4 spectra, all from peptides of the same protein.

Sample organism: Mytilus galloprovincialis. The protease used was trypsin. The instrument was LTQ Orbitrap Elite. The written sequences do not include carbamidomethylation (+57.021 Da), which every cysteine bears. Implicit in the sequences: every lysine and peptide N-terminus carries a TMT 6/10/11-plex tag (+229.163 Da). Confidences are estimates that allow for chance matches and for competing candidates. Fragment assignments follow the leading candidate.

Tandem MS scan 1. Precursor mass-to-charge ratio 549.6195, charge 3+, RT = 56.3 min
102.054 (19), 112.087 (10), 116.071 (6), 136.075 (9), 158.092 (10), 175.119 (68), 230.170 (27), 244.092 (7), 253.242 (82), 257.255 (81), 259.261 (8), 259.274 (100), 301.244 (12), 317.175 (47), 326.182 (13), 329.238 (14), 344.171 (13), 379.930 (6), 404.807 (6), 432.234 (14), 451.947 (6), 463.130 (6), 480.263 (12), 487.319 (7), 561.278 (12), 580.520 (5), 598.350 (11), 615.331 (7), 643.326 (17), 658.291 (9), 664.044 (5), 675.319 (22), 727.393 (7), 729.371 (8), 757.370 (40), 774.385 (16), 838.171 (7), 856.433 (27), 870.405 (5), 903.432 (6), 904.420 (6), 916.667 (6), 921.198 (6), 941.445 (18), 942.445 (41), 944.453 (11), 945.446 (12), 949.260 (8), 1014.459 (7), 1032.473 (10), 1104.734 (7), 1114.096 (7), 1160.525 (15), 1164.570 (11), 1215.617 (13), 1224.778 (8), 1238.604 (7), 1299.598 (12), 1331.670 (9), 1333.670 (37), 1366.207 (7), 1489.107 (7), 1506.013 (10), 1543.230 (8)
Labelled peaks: y1 = 175.119, y3 = 432.234, y4 = 561.278, y5 = 675.319, y6 = 774.385, y7 = 903.432, y8 = 1032.473, y9 = 1160.525, b2 = 487.319, b8 = 1215.617, y1-NH3 = 158.092, y2-NH3 = 344.171, y5-NH3 = 658.291, y6-NH3 = 757.370, y8-H2O = 1014.459, y10-NH3 = 1299.598, b3-NH3 = 598.350, b4-NH3 = 727.393, b5-NH3 = 856.433, Imm-E = 102.054, Imm-R-NH3 = 112.087, cleaved tag = 230.170
Possible sequences:
  TRQEEVNEAWR: 99%

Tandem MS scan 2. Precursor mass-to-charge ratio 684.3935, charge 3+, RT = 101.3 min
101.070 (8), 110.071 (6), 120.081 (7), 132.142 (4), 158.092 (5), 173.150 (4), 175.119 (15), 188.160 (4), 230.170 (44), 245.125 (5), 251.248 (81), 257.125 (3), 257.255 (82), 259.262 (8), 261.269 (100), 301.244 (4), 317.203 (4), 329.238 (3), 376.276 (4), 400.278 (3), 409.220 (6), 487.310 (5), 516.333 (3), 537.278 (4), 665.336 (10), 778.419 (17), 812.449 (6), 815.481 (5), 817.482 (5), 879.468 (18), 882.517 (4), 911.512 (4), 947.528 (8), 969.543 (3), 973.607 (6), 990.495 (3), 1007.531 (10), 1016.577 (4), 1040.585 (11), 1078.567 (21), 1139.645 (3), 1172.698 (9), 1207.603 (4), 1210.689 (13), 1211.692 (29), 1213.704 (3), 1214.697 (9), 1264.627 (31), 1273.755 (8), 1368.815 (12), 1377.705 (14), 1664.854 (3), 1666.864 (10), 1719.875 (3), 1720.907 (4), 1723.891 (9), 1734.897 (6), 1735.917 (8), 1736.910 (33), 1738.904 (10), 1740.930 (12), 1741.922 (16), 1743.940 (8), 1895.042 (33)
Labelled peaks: y1 = 175.119, y3 = 409.220, y4 = 537.278, y5 = 665.336, y6 = 778.419, y7 = 879.468, y8 = 1007.531, y9 = 1078.567, y10 = 1207.603, y11 = 1264.627, y12 = 1377.705, b1 = 317.203, b5 = 973.607, b5^2+ = 487.310, b7 = 1172.698, b8 = 1273.755, y1-NH3 = 158.092, y2-NH3 = 245.125, y8-NH3 = 990.495, b9-H2O = 1368.815, Imm-Q = 101.070, Imm-F = 120.081, cleaved tag = 230.170
Possible sequences:
  SKLGEAQTLQQFSR: 99%

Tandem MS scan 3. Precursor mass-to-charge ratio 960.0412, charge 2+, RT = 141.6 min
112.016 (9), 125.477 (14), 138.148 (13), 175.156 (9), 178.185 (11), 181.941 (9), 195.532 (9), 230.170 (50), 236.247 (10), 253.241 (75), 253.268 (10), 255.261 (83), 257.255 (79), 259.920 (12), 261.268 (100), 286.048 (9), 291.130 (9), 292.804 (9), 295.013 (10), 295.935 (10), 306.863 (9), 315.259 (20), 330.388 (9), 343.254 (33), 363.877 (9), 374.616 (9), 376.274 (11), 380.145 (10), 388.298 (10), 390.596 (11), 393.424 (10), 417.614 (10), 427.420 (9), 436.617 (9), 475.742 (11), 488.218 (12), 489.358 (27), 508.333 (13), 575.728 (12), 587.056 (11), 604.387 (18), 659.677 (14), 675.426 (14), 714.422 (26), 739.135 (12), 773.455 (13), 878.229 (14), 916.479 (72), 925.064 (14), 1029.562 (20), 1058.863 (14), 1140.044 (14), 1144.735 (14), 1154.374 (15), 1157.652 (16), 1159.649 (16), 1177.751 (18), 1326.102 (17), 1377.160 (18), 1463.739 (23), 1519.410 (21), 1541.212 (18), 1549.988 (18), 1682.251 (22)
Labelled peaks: y1 = 376.274, y2 = 489.358, y3 = 604.387, y4 = 675.426, y11 = 1463.739, b1 = 343.254, b4 = 714.422, b6 = 916.479, b7 = 1029.562, a1 = 315.259, cleaved tag = 230.170
Possible sequences:
  LIEESDINTADIK: 99%

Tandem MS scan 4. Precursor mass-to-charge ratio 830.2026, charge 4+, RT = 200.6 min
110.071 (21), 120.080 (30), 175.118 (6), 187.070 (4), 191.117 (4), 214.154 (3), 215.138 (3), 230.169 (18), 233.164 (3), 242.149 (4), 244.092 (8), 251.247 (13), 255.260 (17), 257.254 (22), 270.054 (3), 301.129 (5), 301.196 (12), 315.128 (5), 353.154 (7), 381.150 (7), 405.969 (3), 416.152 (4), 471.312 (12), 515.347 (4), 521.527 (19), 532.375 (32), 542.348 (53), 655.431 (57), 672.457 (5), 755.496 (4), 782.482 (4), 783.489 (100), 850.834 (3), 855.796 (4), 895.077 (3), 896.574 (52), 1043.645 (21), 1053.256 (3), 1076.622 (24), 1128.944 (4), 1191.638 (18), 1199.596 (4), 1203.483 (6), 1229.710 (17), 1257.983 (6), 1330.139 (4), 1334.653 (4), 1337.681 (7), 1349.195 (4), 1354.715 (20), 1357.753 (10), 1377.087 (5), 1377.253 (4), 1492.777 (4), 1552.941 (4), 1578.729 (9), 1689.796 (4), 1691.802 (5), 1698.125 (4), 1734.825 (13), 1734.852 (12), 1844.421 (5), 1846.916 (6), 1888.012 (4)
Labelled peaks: y1 = 175.118, y2 = 532.375, y8 = 1076.622, y9 = 1191.638, y10 = 1354.715, y14 = 1734.852, b2 = 471.312, b3 = 542.348, b4 = 655.431, b5 = 783.489, b6 = 896.574, b7 = 1043.645, b9 = 1229.710, b10 = 1357.753, y2-NH3 = 515.347, y10-NH3 = 1337.681, a5 = 755.496, internal AD = 187.070, internal LQ-CO = 214.154, internal IT = 215.138, internal LQ = 242.149, internal DQ = 244.092, internal HY = 301.129, internal ADQ = 315.128, internal GGEH = 381.150, internal HYD = 416.152, Imm-H = 110.071, Imm-F = 120.080, cleaved tag = 230.169
Possible sequences:
  IQALQLFADQLIGGEHYDSGAITDKR: 99%

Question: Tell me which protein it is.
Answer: Spectrin alpha (MGAL_10B045158, A0A8B6D810).